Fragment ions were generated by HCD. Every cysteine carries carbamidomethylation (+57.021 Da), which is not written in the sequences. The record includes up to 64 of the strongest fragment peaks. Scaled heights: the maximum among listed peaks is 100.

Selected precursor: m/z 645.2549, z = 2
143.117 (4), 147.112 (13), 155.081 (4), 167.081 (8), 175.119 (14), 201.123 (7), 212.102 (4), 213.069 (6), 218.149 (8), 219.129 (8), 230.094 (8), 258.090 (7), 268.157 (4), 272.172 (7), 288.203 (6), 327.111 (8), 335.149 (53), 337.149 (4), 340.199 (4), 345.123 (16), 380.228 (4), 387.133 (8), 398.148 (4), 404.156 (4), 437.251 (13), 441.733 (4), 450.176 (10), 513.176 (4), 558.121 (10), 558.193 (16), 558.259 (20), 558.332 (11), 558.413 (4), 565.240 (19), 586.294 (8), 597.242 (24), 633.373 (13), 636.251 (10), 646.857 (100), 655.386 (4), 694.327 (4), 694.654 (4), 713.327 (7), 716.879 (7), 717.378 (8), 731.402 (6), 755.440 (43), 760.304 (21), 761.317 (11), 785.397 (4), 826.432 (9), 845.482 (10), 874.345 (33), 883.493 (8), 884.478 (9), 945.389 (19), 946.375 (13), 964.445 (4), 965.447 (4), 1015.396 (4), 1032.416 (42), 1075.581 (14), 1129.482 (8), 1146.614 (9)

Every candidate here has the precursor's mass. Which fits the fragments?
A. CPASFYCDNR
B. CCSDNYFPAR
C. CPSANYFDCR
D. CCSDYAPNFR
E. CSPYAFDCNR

Which one? C, CPSANYFDCR. How many b and y ions match? 6 for A, 3 for B, 12 for C, 3 for D and 5 for E.

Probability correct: 0.99
Fragment assignments: 175.119 [y1]; 230.094 [a2]; 258.090 [b2]; 327.111 [b3-H2O]; 335.149 [y2]; 345.123 [b3]; 398.148 [b4-H2O]; 450.176 [y3]; 513.176 [b5-NH3]; 565.240 [y9^2]; 597.242 [y4]; 636.251 [p-H2O^2]; 760.304 [y5]; 874.345 [y6]; 945.389 [y7]; 1015.396 [y8-NH3]; 1032.416 [y8]; 1129.482 [y9]